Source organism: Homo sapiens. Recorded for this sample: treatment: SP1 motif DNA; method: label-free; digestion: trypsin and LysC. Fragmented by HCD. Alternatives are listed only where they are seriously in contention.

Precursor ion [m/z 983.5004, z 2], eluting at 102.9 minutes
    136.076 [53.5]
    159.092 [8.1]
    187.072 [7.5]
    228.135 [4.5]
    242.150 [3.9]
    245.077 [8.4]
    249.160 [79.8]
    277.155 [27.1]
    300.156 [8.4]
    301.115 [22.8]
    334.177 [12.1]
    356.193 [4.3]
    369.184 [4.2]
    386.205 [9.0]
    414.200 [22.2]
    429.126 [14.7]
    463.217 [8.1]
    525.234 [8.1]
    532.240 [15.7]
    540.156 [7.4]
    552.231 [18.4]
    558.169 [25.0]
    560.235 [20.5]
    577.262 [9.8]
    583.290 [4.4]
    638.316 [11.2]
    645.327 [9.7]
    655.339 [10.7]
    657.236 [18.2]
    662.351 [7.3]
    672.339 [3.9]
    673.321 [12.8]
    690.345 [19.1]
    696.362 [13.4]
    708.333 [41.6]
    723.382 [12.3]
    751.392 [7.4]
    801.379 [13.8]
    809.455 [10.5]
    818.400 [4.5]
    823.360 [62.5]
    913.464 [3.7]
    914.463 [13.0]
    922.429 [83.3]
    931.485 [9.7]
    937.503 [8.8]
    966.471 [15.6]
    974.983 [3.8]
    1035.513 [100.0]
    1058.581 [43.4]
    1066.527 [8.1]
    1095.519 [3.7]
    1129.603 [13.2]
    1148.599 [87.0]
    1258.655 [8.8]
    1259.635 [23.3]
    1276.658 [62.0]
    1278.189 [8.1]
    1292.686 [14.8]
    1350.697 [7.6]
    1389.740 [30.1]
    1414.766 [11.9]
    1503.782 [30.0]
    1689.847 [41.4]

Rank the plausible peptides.
YIGENLQLLVDRPDGTY
Assignment confidence: 0.99

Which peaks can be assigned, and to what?
1035.513 -> y9, 1148.599 -> y10, 922.429 -> y8, 249.160 -> a2, 823.360 -> y7, 1276.658 -> y11, 136.076 -> immonium Y, 708.333 -> y6, 1689.847 -> y15, 1389.740 -> y12, 1503.782 -> y13, 277.155 -> b2, 1259.635 -> y11-NH3, 301.115 -> internal-GEN, 414.200 -> internal-IGEN, 560.235 -> b5-NH3, 690.345 -> b6, 552.231 -> y5, 801.379 -> b7-NH3, 914.463 -> b8-NH3, 673.321 -> b6-NH3, 334.177 -> b3, 1414.766 -> b12, 577.262 -> b5, 931.485 -> b8, 300.156 -> internal-IGE, 463.217 -> b4, 187.072 -> internal-GE, 662.351 -> a6, 818.400 -> b7, 228.135 -> internal-NL, 356.193 -> internal-NLQ, 672.339 -> b6-H2O, 242.150 -> internal-LQ, 974.983 -> p-NH3^2